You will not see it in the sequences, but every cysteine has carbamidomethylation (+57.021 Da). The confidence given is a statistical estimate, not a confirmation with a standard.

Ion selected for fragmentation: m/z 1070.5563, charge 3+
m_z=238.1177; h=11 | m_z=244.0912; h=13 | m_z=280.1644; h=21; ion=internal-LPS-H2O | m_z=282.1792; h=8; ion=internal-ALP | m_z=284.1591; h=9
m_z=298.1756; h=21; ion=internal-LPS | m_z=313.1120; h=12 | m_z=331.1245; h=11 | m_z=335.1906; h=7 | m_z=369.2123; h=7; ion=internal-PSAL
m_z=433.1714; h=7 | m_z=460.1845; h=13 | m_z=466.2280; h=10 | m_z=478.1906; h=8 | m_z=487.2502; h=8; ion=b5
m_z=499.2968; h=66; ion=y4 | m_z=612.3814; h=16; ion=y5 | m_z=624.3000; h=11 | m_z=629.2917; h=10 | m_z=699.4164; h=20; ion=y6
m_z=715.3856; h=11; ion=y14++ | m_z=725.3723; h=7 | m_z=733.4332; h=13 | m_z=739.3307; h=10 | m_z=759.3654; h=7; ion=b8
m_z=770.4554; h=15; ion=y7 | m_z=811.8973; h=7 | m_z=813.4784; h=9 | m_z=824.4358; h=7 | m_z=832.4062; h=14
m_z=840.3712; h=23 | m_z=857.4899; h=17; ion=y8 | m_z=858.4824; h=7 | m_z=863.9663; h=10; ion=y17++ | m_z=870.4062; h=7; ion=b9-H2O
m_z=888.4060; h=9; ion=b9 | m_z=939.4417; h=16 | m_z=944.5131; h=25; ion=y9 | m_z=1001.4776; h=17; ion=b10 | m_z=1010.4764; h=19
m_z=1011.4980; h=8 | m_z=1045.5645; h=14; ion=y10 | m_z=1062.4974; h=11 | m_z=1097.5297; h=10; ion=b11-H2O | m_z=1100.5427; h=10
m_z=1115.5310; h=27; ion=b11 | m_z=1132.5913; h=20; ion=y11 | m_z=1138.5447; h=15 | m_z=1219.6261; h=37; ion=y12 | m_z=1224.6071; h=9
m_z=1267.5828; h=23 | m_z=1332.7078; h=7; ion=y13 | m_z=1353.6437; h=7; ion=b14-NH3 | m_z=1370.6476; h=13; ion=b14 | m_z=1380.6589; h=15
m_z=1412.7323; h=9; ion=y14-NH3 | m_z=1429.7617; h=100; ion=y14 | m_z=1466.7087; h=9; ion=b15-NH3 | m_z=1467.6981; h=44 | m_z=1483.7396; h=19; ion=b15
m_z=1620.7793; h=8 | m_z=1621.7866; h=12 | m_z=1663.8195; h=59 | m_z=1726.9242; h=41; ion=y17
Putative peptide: ASSQLSGQELNPSALPSLPISSTSSASLPNLR
Conf.: secure
Modifications: none
Calculated mass: 3208.6575 Da
Share of listed intensity explained: 56%
Cleavages seen: 18 of 31
Taxon: Macaca mulatta
Observed mass: 3208.647 Da
Residues whose order the peaks leave open: A1-L5, S6-Q8, P12-A14, P16-L18, P29-R32
Likely interfering peptide: QDSFPVSLEQAVTDSAMTSK [z=2] - b2 = 244.0912, b3 = 331.1245, y3 = 335.1906, b4 = 478.1906, y6 = 624.3000, y7 = 739.3307, y8 = 840.3712, y9 = 939.4417, y10 = 1010.4764, y11 = 1138.5447, y12 = 1267.5828, y13 = 1380.6589, y14 = 1467.6981, y16 = 1663.8195

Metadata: The study covers Macaca mulatta and Rattus norvegicus. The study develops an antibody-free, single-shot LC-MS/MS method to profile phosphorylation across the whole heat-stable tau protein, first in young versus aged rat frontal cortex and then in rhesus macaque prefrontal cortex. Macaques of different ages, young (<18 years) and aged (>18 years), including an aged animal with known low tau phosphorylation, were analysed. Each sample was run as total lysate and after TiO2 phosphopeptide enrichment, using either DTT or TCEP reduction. Recorded for this sample: material: dorsolateral prefrontal cortex; time: 19.5 years of age; age group: aged, low tau phosphorylation; extract: heat-stable fraction, total lysate (unenriched). The protein sample was treated with trypsin for digestion. Acquisition was done on Q Exactive.